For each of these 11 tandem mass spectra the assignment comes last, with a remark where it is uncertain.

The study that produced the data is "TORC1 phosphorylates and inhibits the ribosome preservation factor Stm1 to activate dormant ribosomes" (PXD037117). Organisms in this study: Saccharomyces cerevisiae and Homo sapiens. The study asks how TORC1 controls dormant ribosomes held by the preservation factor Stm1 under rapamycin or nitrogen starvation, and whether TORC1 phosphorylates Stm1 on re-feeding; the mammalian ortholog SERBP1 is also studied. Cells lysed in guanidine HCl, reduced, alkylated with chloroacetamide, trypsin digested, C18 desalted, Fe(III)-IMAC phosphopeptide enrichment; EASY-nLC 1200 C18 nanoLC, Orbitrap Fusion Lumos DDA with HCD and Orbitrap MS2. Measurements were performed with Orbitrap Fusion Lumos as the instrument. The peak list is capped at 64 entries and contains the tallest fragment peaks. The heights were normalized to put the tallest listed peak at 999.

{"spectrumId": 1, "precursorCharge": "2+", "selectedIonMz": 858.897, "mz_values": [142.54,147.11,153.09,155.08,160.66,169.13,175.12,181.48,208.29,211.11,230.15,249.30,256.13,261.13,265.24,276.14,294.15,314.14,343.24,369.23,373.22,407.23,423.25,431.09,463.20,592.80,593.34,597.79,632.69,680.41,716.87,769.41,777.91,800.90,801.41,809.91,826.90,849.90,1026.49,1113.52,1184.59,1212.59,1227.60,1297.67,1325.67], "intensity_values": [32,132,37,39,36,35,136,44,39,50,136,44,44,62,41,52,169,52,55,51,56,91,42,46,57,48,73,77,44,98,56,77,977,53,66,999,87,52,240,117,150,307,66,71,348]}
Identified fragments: no ion series assigned
Hits: no confident match
Observed mass: 1715.779 Da

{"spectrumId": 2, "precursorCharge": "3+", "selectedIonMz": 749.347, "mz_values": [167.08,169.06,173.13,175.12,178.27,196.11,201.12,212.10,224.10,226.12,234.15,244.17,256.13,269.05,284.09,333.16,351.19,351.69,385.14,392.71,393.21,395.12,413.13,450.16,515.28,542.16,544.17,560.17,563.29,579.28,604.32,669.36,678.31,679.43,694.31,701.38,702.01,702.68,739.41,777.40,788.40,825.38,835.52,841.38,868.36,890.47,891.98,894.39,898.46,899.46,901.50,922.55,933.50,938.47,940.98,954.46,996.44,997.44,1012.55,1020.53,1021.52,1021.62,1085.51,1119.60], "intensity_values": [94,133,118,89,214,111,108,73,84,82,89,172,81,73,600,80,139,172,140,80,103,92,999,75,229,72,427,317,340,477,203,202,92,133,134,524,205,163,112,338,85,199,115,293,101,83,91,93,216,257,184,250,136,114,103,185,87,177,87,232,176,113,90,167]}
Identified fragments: no ion series assigned
Hits: no confident match
Observed mass: 2245.019 Da

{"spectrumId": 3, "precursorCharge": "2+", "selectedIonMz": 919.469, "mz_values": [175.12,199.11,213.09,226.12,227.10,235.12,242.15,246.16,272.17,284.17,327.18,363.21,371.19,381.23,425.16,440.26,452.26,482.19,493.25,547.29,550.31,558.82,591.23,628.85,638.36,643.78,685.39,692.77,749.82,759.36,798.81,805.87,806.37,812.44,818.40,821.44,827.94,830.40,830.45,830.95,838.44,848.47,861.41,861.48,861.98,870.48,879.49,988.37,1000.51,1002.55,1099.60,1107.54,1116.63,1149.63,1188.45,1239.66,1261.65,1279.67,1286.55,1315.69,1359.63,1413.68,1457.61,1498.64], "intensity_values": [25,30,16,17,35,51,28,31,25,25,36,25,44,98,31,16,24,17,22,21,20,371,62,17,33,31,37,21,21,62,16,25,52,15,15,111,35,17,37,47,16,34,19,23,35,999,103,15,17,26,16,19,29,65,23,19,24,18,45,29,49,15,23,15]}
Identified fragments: {"175.12": "y1", "199.11": "internal PT", "226.12": "internal PAG", "242.15": "b2", "272.17": "y2", "371.19": "b3", "440.26": "y4", "452.26": "internal RPTP", "550.31": "y11-NH3^2", "558.82": "y11^2", "628.85": "y13-H3PO4^2", "638.36": "y6", "685.39": "y14-H3PO4^2", "870.48": "precursor-H3PO4^2", "1002.55": "y10-NH3", "1099.60": "y11-NH3", "1116.63": "y11"}
Hits:
- LQELAS[+79.9663]PPAGRPTPAPR	secure, 99%
PTMs: phosphorylation on S6 | Observed mass: 1836.923 Da

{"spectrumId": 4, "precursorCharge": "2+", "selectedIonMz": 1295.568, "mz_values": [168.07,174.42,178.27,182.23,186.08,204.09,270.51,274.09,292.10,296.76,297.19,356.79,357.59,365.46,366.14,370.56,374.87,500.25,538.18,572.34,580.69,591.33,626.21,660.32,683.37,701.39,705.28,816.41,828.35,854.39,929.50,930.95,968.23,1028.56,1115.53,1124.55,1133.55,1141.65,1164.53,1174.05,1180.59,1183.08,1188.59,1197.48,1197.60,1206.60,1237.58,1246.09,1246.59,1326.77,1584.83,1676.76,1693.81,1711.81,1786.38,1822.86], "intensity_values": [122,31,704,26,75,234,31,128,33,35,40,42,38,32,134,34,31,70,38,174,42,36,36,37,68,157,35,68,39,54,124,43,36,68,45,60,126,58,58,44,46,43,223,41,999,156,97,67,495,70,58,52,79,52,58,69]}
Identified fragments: no ion series assigned
Hits: unassigned
Observed mass: 2589.121 Da

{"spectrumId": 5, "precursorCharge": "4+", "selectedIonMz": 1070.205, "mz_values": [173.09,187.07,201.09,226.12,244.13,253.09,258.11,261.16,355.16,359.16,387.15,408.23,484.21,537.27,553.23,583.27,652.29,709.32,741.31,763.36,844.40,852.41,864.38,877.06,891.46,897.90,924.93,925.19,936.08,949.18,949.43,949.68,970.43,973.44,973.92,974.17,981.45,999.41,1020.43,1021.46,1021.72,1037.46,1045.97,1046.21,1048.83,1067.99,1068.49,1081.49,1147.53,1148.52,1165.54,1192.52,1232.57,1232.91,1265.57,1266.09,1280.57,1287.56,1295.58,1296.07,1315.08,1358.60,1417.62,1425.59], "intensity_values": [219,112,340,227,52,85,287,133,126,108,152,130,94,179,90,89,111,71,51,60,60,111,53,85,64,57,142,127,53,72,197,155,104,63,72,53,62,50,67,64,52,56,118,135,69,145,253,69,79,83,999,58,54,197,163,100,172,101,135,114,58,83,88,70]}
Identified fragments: {"173.09": "a2", "187.07": "internal EG", "201.09": "b2", "226.12": "internal PQ", "244.13": "y2-NH3", "253.09": "internal HD", "258.11": "b3", "261.16": "y2", "355.16": "internal EPQ", "359.16": "a4", "387.15": "b4", "408.23": "y3", "484.21": "b5", "537.27": "y4", "583.27": "y10^2", "652.29": "y5", "709.32": "y12^2", "741.31": "b7", "852.41": "y7", "897.90": "y15^2", "981.45": "y8", "1067.99": "y18^2", "1068.49": "y9", "1147.53": "y10-H2O", "1148.52": "y10-NH3", "1165.54": "y10", "1280.57": "y11", "1417.62": "y12"}
Hits:
- AEGEPQEES[+79.9663]PLKSKS[+79.9663]QEEPKDTFEHDPSESIDEFNK	favoured, 65%
- AEGEPQEES[+79.9663]PLKS[+79.9663]KSQEEPKDTFEHDPSESIDEFNK	outside chance, 30%
- AEGEPQEESPLKS[+79.9663]KS[+79.9663]QEEPKDTFEHDPSESIDEFNK	outside chance, 5%
The site of the modification is ambiguous.
Observed mass: 4276.791 Da

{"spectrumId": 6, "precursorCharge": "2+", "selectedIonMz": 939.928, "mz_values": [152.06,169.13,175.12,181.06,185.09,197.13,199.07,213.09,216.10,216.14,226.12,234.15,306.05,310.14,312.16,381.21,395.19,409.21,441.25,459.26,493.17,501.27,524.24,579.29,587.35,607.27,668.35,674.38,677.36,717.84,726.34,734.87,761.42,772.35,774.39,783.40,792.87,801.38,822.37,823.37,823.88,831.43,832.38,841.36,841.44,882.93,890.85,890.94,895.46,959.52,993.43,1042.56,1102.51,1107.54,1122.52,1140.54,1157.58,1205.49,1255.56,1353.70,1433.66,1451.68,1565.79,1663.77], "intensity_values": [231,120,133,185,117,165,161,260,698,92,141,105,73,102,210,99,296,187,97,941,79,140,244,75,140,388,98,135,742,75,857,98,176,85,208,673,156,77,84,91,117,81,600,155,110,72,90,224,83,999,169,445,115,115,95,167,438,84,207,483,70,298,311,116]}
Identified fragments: {"169.13": "internal PV-CO", "185.09": "internal PD-CO", "197.13": "internal PV", "199.07": "b2-NH3", "213.09": "internal PD", "216.10": "b2", "216.14": "y2-H2O", "226.12": "internal QP", "234.15": "y2", "310.14": "internal PDP", "312.16": "internal DPV", "409.21": "internal PDPV", "441.25": "y4-H2O", "459.26": "y4", "493.17": "internal PVDT[+79.9663]", "501.27": "internal PTSSK", "524.24": "internal PDPVD", "579.29": "y11-H3PO4^2", "587.35": "y5", "607.27": "b6-NH3", "674.38": "y6", "677.36": "y13-H3PO4^2", "717.84": "y13-NH3^2", "726.34": "y13^2", "734.87": "y14-H3PO4^2", "761.42": "y7", "783.40": "y15-H3PO4^2", "822.37": "b8-H3PO4", "823.37": "b15^2", "823.88": "b15^2+i", "832.38": "y15^2", "890.94": "precursor-H3PO4^2", "959.52": "y9", "1042.56": "y10-H3PO4", "1122.52": "y10-H2O", "1140.54": "y10", "1157.58": "y11-H3PO4", "1255.56": "y11", "1353.70": "y13-H3PO4", "1433.66": "y13-H2O", "1451.68": "y13", "1565.79": "y15-H3PO4", "1663.77": "y15"}
Hits:
- SQPDPVDT[+79.9663]PTSSKPQSK	secure, 99%
PTMs: phosphorylation on T8 | Observed mass: 1877.841 Da

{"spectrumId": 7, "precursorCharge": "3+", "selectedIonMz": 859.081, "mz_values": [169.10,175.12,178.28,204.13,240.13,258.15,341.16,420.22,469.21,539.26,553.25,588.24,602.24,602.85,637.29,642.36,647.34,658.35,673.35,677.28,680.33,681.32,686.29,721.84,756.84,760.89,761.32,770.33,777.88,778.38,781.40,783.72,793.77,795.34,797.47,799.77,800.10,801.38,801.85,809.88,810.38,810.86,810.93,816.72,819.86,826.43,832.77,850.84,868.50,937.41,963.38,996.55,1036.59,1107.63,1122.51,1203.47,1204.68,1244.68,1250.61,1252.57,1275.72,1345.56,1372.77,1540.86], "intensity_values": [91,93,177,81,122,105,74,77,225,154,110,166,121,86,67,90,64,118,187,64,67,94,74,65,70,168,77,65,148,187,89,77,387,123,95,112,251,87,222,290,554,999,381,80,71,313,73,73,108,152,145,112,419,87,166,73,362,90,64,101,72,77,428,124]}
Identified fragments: no ion series assigned
Hits: unknown
Observed mass: 2574.221 Da

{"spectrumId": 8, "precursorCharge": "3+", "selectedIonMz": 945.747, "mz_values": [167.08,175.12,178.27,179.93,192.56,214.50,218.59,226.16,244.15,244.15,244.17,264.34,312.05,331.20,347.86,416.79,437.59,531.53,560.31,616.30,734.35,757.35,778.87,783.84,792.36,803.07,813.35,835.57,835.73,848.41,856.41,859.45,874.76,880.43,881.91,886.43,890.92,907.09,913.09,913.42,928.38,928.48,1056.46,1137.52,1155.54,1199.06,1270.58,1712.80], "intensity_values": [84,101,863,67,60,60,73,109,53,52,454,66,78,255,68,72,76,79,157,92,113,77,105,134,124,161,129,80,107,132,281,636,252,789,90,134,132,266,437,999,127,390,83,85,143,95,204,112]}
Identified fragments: no ion series assigned
Hits: no peptide assigned
Observed mass: 2834.219 Da

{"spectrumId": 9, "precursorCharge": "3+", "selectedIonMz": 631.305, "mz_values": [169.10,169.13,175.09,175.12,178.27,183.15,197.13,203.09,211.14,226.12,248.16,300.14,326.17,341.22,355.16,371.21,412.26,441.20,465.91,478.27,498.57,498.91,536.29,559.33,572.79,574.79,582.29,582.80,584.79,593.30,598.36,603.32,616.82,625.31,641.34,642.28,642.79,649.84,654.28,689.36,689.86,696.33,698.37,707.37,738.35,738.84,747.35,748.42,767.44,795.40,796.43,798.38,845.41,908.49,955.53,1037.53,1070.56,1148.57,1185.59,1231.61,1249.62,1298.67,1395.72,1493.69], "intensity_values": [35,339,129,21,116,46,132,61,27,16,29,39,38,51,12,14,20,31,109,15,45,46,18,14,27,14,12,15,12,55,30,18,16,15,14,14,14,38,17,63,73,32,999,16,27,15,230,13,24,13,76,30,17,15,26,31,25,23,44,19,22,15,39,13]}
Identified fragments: {"169.10": "internal AP", "169.13": "internal PV-CO", "175.09": "a2", "183.15": "internal PL-CO", "197.13": "internal PV", "203.09": "b2", "211.14": "internal PL", "248.16": "y2", "300.14": "b3", "326.17": "internal PLD", "441.20": "internal PLDD", "478.27": "y9-H3PO4^2", "593.30": "y11-H3PO4^2", "598.36": "y6-H3PO4", "642.28": "y11^2", "642.79": "y11^2+i", "649.84": "y12-H3PO4^2", "696.33": "y6", "698.37": "y13-H3PO4^2", "738.35": "y13-H2O^2", "738.84": "y13-NH3^2", "747.35": "y13^2", "796.43": "y15-H3PO4^2", "845.41": "y15^2", "955.53": "y9-H3PO4", "1070.56": "y10-H3PO4", "1185.59": "y11-H3PO4", "1298.67": "y12-H3PO4", "1395.72": "y13-H3PO4", "1493.69": "y13"}
Hits:
- MAPVPLDDSNRPAS[+79.9663]LTK	favoured, 80%
- MAPVPLDDSNRPASLT[+79.9663]K	outside chance, 20%
The site of the modification is ambiguous.
Observed mass: 1890.893 Da

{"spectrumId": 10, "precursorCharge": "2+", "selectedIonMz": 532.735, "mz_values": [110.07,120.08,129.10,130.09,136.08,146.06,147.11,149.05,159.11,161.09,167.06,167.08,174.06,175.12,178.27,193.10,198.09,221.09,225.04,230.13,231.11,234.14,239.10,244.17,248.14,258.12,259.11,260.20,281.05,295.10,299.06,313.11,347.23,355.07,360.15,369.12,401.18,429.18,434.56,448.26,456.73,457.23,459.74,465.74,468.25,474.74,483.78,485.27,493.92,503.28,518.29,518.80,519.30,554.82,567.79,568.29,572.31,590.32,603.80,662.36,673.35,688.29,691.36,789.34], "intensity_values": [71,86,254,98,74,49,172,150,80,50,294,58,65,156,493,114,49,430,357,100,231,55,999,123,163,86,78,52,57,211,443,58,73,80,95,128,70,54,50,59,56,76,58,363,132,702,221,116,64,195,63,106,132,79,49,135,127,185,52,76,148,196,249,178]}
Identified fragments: {"120.08": "immonium F", "129.10": "y1-H2O", "130.09": "y1-NH3", "147.11": "y1", "248.14": "a2", "258.12": "b2-H2O", "259.11": "b2-NH3", "260.20": "y2", "347.23": "y3", "360.15": "b3-NH3", "503.28": "y5-H3PO4", "590.32": "y6-H3PO4", "688.29": "y6", "691.36": "y7-H3PO4", "789.34": "y7"}
Hits:
- QFTSSS[+79.9663]SIK	uncertain, 40%
- QFTSS[+79.9663]SSIK	uncertain, 40%
- QFTS[+79.9663]SSSIK	outside chance, 10%
- QFTSSSS[+79.9663]IK	outside chance, 5%
The site of the modification is ambiguous.
Observed mass: 1063.455 Da

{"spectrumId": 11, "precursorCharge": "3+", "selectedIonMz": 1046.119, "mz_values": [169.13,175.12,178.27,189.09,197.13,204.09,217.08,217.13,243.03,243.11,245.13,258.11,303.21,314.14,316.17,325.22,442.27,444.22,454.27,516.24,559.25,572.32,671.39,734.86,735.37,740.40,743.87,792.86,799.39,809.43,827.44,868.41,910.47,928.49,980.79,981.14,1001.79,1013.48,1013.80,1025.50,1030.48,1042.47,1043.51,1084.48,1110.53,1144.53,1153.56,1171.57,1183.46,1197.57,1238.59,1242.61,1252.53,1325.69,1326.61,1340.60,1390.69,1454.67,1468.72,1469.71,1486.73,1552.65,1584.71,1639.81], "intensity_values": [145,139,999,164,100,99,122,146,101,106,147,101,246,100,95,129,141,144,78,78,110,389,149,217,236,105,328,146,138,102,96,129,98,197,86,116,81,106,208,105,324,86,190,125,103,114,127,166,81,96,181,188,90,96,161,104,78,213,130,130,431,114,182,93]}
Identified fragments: {"169.13": "internal PV-CO", "189.09": "a2", "197.13": "internal PV", "217.08": "b2", "217.13": "internal PF-CO", "245.13": "internal PF", "258.11": "internal EQ", "303.21": "y2", "314.14": "b3", "316.17": "internal PFA", "325.22": "internal PVK", "444.22": "internal QPFA", "454.27": "internal EPVK", "559.25": "internal PFAQD", "572.32": "y5", "671.39": "y6", "740.40": "y7-H3PO4", "743.87": "y14-H3PO4^2", "792.86": "y14^2", "799.39": "b7", "827.44": "y8-H3PO4", "868.41": "b8-H3PO4", "928.49": "y9-H3PO4", "1013.48": "precursor-H3PO4^3", "1013.80": "precursor-H3PO4^3+i", "1042.47": "y18^2", "1043.51": "y10-H3PO4", "1084.48": "b10-H3PO4", "1171.57": "y11-H3PO4", "1197.57": "b11-H3PO4", "1242.61": "y12-H3PO4", "1252.53": "y11-NH3", "1326.61": "b12-H3PO4", "1340.60": "y12", "1454.67": "b13-H3PO4", "1486.73": "y14-H3PO4", "1552.65": "b13", "1584.71": "y14"}
Hits:
- SEPVKEES[+79.9663]SELEQPFAQDTSS[+79.9663]VGPDRK	uncertain, 45%
- SEPVKEESS[+79.9663]ELEQPFAQDTSS[+79.9663]VGPDRK	outside chance, 35%
- SEPVKEES[+79.9663]SELEQPFAQDTS[+79.9663]SVGPDRK	outside chance, 10%
- SEPVKEESS[+79.9663]ELEQPFAQDTS[+79.9663]SVGPDRK	outside chance, 5%
The site of the modification is ambiguous.
Observed mass: 3135.335 Da